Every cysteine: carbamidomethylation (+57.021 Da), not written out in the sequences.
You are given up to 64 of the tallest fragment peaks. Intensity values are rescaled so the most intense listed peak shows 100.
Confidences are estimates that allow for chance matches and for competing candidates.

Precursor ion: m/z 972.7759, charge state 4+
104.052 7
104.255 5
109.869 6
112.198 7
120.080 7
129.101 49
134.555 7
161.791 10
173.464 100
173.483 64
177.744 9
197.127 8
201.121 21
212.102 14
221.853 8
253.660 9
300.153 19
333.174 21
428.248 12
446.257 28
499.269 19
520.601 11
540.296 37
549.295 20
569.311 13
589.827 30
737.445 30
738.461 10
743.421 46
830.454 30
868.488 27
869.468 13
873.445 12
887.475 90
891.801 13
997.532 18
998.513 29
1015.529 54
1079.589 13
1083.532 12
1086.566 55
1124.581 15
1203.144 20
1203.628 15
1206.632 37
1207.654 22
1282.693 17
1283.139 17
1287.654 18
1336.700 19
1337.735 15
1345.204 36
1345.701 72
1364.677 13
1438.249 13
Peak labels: {"M immonium": 104.052, "F immonium": 120.080, "y1-H2O": 129.101, "int(PV)": 197.127, "int(TV)": 201.121, "b3": 300.153, "y3": 333.174, "b4": 428.248, "y4": 446.257, "y10-H2O^2": 499.269, "b10-H2O^2": 540.296, "b10^2": 549.295, "b11-H2O^2": 589.827, "b7": 737.445, "y7": 743.421, "y8": 830.454, "b8": 868.488, "y9-H2O": 869.468, "y9": 887.475, "y10-H2O": 997.532, "y10-NH3": 998.513, "y10": 1015.529, "b10-H2O": 1079.589, "y11": 1086.566, "b21-NH3^2": 1124.581, "y23^2": 1203.144, "b25-NH3^2": 1336.700, "b25^2": 1345.204, "b25^2 13C": 1345.701, "y28-NH3^2": 1438.249}
Rank 1: DALKPVLMQTVEGTPVFLHTSPLVDIAQGSPSILADK
Chance of being right: 90%
Modifications: none
Chemical formula: C175H287N43O54S
Calculated mass: 3887.0754 Da
Precursor error: -0.2 ppm
Species: Labeo rohita
Residues whose order the peaks leave open: D1-L3, P5-L7, Q9-T10, V11-T14, P15-D25, P31-I33, A35-K37

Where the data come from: Species: Labeo rohita. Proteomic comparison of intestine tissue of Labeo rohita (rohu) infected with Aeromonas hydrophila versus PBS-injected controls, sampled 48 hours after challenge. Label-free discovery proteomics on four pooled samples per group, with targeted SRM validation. The sample: material: intestine tissue; treatment: vehicle (PBS injection); time: 48 hours post infection. The protease here was trypsin. How were the spectra acquired? On Orbitrap Fusion, using HCD.